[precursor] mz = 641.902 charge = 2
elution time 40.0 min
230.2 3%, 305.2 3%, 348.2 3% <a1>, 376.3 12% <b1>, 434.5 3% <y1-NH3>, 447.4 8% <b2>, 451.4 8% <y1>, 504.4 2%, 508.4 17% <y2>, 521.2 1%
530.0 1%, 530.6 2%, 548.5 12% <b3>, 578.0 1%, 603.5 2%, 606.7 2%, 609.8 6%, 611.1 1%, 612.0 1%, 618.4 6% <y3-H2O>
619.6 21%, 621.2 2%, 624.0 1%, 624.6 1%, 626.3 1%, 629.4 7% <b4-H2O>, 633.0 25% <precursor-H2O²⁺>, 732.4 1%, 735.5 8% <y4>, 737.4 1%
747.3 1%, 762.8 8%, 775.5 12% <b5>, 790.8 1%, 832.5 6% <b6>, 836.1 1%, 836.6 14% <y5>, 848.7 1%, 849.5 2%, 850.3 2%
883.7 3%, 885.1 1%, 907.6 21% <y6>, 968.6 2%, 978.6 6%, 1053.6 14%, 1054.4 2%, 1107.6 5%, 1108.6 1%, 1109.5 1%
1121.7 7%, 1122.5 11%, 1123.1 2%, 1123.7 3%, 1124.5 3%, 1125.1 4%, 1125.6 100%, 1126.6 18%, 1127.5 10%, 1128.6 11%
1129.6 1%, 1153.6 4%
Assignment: (tmtpro)-AATVQGK(tmtpro) (prob. 0.95)
Mods: a TMTpro tag on the N-terminus and a TMTpro tag on K7 | Bonds covered: 5 of 6 | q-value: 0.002 | Precursor neutral mass: 1281.789 Da

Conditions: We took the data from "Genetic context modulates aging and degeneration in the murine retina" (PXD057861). Species sampled: Mus musculus. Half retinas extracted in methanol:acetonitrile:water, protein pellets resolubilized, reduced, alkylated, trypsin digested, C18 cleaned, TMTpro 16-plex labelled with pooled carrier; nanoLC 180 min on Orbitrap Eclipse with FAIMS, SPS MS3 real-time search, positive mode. Sample conditions: material: retina; mixed conditions: nine mouse strains at 4, 12 and 18 months, both sexes, plus pooled carrier channel. Proteins were proteolysed with trypsin. Spectra from Orbitrap Eclipse, fragmentation method CID. MS2 resolution: low (0.5 m/z tolerance).